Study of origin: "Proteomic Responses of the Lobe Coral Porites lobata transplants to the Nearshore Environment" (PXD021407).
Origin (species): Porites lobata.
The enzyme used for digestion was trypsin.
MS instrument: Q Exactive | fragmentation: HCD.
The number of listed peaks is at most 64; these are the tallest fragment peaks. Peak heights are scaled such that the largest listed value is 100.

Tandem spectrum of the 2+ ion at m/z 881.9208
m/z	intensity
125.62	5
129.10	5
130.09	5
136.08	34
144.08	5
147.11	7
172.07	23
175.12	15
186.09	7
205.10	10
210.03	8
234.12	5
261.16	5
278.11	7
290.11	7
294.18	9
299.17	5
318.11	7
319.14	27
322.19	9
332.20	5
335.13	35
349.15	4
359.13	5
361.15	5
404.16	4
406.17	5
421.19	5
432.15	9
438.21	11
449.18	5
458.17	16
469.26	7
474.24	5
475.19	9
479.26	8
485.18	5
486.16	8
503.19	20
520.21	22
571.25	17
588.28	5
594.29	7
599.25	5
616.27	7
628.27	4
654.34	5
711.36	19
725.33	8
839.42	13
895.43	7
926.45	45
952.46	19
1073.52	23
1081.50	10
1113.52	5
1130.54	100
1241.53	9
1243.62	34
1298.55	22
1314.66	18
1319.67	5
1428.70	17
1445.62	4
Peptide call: NGYNALGFSQGGQFFR (confident, 99%)
Bond coverage: 13 of 15
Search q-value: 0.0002
Protein: Palmitoyl-protein thioesterase 1 (PLOB_00017818, A0ABN8NIB5)
Location: 99-114
Species: Porites lobata
Neutral mass: 1761.827 Da
Explained peaks: Imm-Y 136.08 | a2+ 144.08 | b2+ 172.07 | y1+ 175.12 | internal NA 186.09 | internal YN 278.11 | internal NAL 299.17 | b3-NH3+ 318.11 | y2+ 322.19 | b3+ 335.13 | internal YNA 349.15 | internal GYNA 406.17 | a4+ 421.19 | b4-NH3+ 432.15 | b4+ 449.18 | y3+ 469.26 | b5-NH3+ 503.19 | b5+ 520.21 | b6-NH3+ 616.27 | y5+ 654.34 | y6+ 711.36 | y7+ 839.42 | y8+ 926.45 | y9+ 1073.52 | y10-NH3+ 1113.52 | y10+ 1130.54 | y11+ 1243.62 | y12+ 1314.66 | y13+ 1428.70
Further peaks fit a co-eluting peptide: FGNFGC[+57.0215]EGGLMDNAFK [z=2] - y1+ 147.11 | b2+ 205.10 | y2+ 294.18 | b3+ 319.14 | y4+ 479.26 | y5+ 594.29 | y6+ 725.33 | y8+ 895.43 | y9+ 952.46 | y10+ 1081.50 | y11+ 1241.53 | y12+ 1298.55 | y13+ 1445.62